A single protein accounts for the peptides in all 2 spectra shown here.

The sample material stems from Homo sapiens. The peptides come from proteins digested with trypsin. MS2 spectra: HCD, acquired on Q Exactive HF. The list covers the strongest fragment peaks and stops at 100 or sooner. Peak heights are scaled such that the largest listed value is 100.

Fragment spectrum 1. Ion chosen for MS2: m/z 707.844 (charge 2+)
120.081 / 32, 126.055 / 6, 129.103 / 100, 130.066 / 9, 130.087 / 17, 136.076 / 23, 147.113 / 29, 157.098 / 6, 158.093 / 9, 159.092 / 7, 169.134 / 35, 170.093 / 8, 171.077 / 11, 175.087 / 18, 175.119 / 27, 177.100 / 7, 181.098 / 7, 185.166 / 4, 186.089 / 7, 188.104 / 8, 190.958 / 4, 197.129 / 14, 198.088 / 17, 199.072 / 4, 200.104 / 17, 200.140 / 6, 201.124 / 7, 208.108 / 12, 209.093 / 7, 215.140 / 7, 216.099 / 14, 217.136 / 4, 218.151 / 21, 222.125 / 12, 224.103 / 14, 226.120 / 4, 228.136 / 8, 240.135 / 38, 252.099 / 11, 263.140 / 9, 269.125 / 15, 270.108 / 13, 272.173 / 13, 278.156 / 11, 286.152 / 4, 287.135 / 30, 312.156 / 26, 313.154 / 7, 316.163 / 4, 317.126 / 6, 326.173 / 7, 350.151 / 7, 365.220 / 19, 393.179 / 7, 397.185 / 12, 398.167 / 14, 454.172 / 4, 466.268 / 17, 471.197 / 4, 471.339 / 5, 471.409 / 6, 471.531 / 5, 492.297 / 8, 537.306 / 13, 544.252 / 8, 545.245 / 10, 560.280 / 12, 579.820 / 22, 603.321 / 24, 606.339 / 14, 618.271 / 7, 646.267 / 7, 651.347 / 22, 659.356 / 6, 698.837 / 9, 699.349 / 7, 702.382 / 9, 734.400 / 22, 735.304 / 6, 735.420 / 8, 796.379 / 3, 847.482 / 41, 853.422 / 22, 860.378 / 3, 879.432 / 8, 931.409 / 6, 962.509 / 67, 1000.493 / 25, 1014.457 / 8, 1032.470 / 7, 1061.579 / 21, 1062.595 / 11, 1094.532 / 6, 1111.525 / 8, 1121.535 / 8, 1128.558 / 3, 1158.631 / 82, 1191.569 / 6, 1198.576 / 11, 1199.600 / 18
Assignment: QSAQFW(+15.99)NATFAK
P(correct): 90%
Ions assigned: 120.08 [imm F], 129.10 [y1-H2O], 130.09 [y1-NH3], 147.11 [y1], 159.09 [imm W], 188.10 [a2], 198.09 [b2-H2O], 199.07 [b2-NH3], 200.14 [y2-H2O], 201.12 [y2-NH3], 216.10 [b2], 218.15 [y2], 269.13 [b3-H2O], 270.11 [b3-NH3], 287.14 [b3], 365.22 [y3], 397.19 [b4-H2O], 398.17 [b4-NH3], 466.27 [y4], 537.31 [y5], 544.25 [b5-H2O], 545.25 [b5-NH3], 651.35 [y6], 698.84 [parent-H2O++], 853.42 [y7], 860.38 [b7-H2O], 931.41 [b8-H2O], 1000.49 [y8], 1032.47 [b9-H2O], 1111.53 [y9-NH3], 1128.56 [y9], 1199.60 [y10]

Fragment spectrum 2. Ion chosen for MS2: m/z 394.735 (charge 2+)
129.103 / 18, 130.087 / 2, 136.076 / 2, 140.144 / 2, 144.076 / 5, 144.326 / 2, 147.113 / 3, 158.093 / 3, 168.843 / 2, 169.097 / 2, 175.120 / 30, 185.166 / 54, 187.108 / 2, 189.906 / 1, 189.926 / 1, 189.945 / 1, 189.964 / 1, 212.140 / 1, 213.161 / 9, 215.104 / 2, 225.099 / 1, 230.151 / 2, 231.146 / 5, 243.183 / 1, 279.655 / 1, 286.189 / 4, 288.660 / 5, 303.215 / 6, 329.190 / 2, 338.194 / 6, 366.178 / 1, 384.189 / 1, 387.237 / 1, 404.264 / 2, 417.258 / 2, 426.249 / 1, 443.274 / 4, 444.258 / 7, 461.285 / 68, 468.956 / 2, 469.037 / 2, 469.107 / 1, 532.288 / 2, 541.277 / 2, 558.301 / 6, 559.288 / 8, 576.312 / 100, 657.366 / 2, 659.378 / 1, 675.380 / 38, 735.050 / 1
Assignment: IVN(+0.98)GTKR
P(correct): 99%
Ions assigned: 158.09 [y1-NH3], 175.12 [y1], 185.17 [a2], 187.11 [internal-VN(+0.98)-CO], 212.14 [internal-TK-H2O], 213.16 [b2], 215.10 [internal-VN(+0.98)], 230.15 [internal-TK], 231.15 [y4++], 279.66 [y5-H2O++], 286.19 [y2-NH3], 288.66 [y5++], 303.22 [y2], 329.19 [y6-H2O++], 338.19 [y6++], 387.24 [y3-NH3], 404.26 [y3], 443.27 [y4-H2O], 444.26 [y4-NH3], 461.29 [y4], 558.30 [y5-H2O], 559.29 [y5-NH3], 576.31 [y5], 657.37 [y6-H2O], 675.38 [y6]

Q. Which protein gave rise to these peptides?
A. Telomere-associated protein RIF1 (RIF1, Q5UIP0).